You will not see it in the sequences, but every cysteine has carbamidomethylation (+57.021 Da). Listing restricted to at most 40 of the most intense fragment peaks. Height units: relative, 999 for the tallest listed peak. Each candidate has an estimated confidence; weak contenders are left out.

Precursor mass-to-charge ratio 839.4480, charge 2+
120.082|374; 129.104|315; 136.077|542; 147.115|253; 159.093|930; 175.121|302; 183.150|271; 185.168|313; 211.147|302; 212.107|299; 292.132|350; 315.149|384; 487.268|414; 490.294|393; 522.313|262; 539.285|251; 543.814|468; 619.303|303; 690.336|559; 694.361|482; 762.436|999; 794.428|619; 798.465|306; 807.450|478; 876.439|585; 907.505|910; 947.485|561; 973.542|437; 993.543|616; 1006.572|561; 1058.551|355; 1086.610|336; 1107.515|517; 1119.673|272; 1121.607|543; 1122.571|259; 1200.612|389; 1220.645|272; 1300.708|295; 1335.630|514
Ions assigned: [(136.077, "imm. Y"), (159.093, "imm. W"), (175.121, "y1"), (522.313, "y4"), (694.361, "y6"), (807.450, "y7"), (993.543, "y9"), (1121.607, "y10")]
Proposed sequence: EIWQQSVIGDYLAR (0.90)
PTMs: none
Chemical formula: C76H116N20O23
Backbone bonds with an ion: 6 of 13
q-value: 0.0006
Organism: Homo sapiens
Precursor neutral mass: 1676.881 Da
Specificity: one end was not made by the enzyme
Order not fixed by the main ion series: E1-Q4, S6-V7, G9-D10, Y11-A13

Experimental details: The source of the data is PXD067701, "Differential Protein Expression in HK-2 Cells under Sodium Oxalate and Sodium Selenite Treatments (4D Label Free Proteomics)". This sample is of Homo sapiens origin. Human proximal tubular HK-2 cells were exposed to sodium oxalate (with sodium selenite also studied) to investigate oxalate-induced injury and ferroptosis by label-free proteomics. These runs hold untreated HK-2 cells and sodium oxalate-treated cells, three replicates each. Recorded for this sample: strain: HK-2; material: cells. Protease: trypsin. Fragmentation by HCD; spectra measured on Q Exactive.